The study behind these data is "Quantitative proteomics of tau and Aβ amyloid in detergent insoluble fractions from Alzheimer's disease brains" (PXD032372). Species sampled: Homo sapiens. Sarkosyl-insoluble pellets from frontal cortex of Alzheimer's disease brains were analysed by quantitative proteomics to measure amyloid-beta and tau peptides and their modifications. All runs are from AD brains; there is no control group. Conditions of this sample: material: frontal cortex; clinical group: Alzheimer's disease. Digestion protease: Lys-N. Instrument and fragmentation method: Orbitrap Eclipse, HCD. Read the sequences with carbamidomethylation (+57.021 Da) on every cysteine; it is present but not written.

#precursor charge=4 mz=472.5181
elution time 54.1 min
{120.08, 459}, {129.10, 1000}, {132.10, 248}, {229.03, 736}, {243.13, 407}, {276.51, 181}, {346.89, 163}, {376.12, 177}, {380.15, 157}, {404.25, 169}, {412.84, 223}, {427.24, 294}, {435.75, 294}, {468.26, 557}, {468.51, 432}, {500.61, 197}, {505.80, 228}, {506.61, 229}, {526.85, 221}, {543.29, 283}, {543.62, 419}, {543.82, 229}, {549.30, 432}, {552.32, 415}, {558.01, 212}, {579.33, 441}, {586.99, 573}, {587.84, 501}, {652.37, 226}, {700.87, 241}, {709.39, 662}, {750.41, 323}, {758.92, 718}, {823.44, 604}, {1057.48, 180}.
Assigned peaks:
| m/z | ion |
|---|---|
| 552.32 | y8(2+) |
| 587.84 | y9(2+) |
| 652.37 | y10(2+) |
| 709.39 | y11(2+) |
| 758.92 | y12(2+) |
| 823.44 | y13(2+) |
| 549.30 | y13(3+) |
| 586.99 | y14(3+) |
| 543.82 | y8-17(2+) |
| 579.33 | y9-17(2+) |
| 700.87 | y11-17(2+) |
| 750.41 | y12-17(2+) |
| 468.26 | precursor-17(4+) |
| 243.13 | internal LE |
| 120.08 | F immonium |
| 468.51 | precursor-17(4+) 13C |
Proposed peptide: KLEVNEAELLRRRNF 0.99
Molecular formula: C82H139N27O24
Precursor error: -2.8 ppm
Matched intensity: 56%
Cleavages seen: 7 of 14
Protein: Caveolae-associated protein 1 (CAVIN1, Q6NZI2)
Protein positions: 137-151
Observed mass: 1886.043 Da
Residues the ladder does not order: E8-F15